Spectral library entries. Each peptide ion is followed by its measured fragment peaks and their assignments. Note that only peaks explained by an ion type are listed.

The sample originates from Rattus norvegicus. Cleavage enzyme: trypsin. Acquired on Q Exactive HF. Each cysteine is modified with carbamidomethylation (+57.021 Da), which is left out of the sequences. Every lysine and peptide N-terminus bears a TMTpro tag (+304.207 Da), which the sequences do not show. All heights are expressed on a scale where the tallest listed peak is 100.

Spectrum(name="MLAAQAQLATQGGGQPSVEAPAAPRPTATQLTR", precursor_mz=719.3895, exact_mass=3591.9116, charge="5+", mz=[141.102, 157.097, 167.081, 169.097, 175.119, 185.092, 186.087, 200.103, 230.113, 240.134, 413.203, 436.254, 549.338, 620.375, 691.413, 819.471, 887.493, 890.508, 1018.566, 1123.621, 1131.650, 1140.647, 1194.658, 1211.685, 1282.721, 1362.748, 1379.774, 1433.788, 1450.811, 1561.841, 1579.852, 1678.921, 1765.953, 1844.991, 1863.005, 2105.106, 2162.127], intensity=[5, 6, 7, 6, 11, 9, 7, 16, 5, 5, 5, 15, 29, 80, 58, 35, 19, 31, 15, 22, 10, 6, 6, 5, 8, 20, 47, 8, 48, 5, 44, 25, 34, 12, 100, 5, 15], ion=["internal AP-CO", "internal PS-CO", "internal PS-H2O", "internal AP", "y1", "internal PS", "internal QG", "internal AQ", "internal TQ", "internal APA", "internal PSVE", "b1", "b2", "b3", "b4", "b5", "y8", "b6", "b7", "y10-NH3", "b8", "y10", "y11-NH3", "y11", "y12", "y13-NH3", "y13", "y14-NH3", "y14", "y15-H2O", "y15", "y16", "y17", "y18-H2O", "y18", "y21", "y22"])
Estimated probability: 99%

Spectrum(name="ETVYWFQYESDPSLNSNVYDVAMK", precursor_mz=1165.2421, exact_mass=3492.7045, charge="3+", mz=[120.081, 136.076, 159.092, 300.119, 451.320, 582.360, 634.373, 653.398, 752.467, 797.436, 867.492, 955.520, 983.516, 1030.556, 1118.532, 1130.582, 1258.643, 1421.706, 1550.749, 1741.917, 1752.807], intensity=[20, 100, 15, 34, 49, 31, 36, 47, 21, 77, 24, 13, 61, 53, 76, 39, 32, 15, 12, 14, 17], ion=["immonium F", "immonium Y", "immonium W", "internal SDP", "y1", "y2", "b3", "y3", "y4", "b4", "y5", "a5", "b5", "y6", "y17++", "b6", "b7", "b8", "b9", "y13", "b11"])
Estimated probability: 99%

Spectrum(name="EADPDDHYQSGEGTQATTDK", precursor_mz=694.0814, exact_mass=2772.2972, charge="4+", mz=[110.071, 451.320, 566.347, 620.321, 667.394, 768.442, 821.469, 832.400, 839.478, 947.427, 1056.491, 1084.486, 1219.555, 1247.550, 1375.608, 1444.629, 1462.639, 1501.650, 1519.662, 1620.707, 1648.705, 1687.713, 1705.725, 1778.774, 1788.762, 1806.774, 1916.822, 1934.831], intensity=[25, 60, 86, 100, 71, 42, 12, 17, 18, 41, 19, 52, 11, 36, 68, 21, 30, 22, 38, 13, 77, 10, 66, 13, 74, 27, 18, 19], ion=["immonium H", "y1", "y2", "b3", "y3", "y4", "y5-H2O", "b5", "y5", "b6", "a7", "b7", "a8", "b8", "b9", "b10-H2O", "b10", "b11-H2O", "b11", "a12", "b12", "b13-H2O", "b13", "a14", "b14-H2O", "b14", "b15-H2O", "b15"])
Estimated probability: 99%